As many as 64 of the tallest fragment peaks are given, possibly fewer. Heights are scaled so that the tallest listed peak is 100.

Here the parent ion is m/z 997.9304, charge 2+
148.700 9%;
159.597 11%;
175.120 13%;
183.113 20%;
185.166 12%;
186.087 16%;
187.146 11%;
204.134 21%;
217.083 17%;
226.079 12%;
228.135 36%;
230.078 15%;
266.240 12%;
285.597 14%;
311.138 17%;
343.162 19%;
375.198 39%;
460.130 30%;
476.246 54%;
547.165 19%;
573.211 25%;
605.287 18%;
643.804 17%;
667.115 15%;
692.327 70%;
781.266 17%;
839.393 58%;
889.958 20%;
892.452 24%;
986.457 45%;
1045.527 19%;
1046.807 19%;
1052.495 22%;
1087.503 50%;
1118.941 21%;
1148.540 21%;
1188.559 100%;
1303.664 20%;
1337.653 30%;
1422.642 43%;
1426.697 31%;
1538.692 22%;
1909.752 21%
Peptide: INDDDSFTTFFSETGNGK 90%
Modifications: none | Theoretical neutral mass: 1993.8541 Da | Intensity explained: 57% | Bonds covered: 12 of 17 | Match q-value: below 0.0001 | Protein match: Tubulin alpha-8 chain (Tuba8, Q9JJZ2) | Location: 43-60 | Neutral mass: 1993.846 Da | Order not fixed by the main ion series: I1-N2, S6-F7, G15-N16, G17-K18
Marked peaks:
148.700 9% <n/a>;
159.597 11% <n/a>;
175.120 13% <n/a>;
183.113 20% <n/a>;
185.166 12% <n/a>;
186.087 16% <n/a>;
187.146 11% <n/a>;
204.134 21% <y(2)>;
217.083 17% <int(SE)>;
226.079 12% <n/a>;
228.135 36% <b(2)>;
230.078 15% <int(ND)>;
266.240 12% <n/a>;
285.597 14% <n/a>;
311.138 17% <n/a>;
343.162 19% <b(3)>;
375.198 39% <y(4)>;
460.130 30% <int(NDDD)>;
476.246 54% <y(5)>;
547.165 19% <n/a>;
573.211 25% <b(5)>;
605.287 18% <y(6)>;
643.804 17% <n/a>;
667.115 15% <n/a>;
692.327 70% <y(7)>;
781.266 17% <n/a>;
839.393 58% <y(8)>;
889.958 20% <n/a>;
892.452 24% <n/a>;
986.457 45% <y(9)>;
1045.527 19% <n/a>;
1046.807 19% <n/a>;
1052.495 22% <n/a>;
1087.503 50% <y(10)>;
1118.941 21% <n/a>;
1148.540 21% <n/a>;
1188.559 100% <y(11)>;
1303.664 20% <n/a>;
1337.653 30% <n/a>;
1422.642 43% <y(13)>;
1426.697 31% <n/a>;
1538.692 22% <n/a>;
1909.752 21% <n/a>

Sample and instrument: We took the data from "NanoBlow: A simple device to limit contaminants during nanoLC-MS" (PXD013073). The sample is from Mus musculus. The sample: material: brain tryptic digest; dose: 100 ng peptide injected. enzyme=trypsin. Fragmentation by HCD; spectra measured on Q Exactive.